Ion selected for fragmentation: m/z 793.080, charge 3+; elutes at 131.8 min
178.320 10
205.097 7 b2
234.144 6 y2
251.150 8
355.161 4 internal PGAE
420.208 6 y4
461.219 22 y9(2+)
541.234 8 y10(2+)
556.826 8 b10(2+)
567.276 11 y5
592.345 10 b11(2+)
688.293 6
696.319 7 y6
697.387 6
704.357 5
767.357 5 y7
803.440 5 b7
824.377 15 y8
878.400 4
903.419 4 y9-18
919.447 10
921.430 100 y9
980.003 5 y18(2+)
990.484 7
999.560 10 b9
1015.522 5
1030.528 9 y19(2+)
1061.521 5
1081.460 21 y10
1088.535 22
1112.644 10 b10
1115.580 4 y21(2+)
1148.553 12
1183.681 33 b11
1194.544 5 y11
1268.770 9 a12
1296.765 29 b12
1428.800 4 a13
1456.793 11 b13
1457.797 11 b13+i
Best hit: FGLTLDRPVLALC[+57.0215]PGAEFGESK (0.99)
Monoisotopic mass: 2376.2148 Da; Neutral mass: 2376.218 Da; Order not shown by the fragments: L5-R7, P8-V9, G19-E20, S21-K22
Probable second peptide in the scan: QLFGGQVLGQSLSAASQTVEEAR [z=3] - y6 704.36, y8 919.45, y9 990.48, y10 1061.52, y11 1148.55

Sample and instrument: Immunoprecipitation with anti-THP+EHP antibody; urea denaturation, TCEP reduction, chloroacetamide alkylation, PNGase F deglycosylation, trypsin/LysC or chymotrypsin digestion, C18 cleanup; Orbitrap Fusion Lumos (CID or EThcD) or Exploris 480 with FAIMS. Sample details: organism: Homo sapiens; method: Orbitrap Fusion Lumos, trypsin digest, EThcD. Proteins were subjected to digestion with trypsin. MS2 fragmentation method: HCD.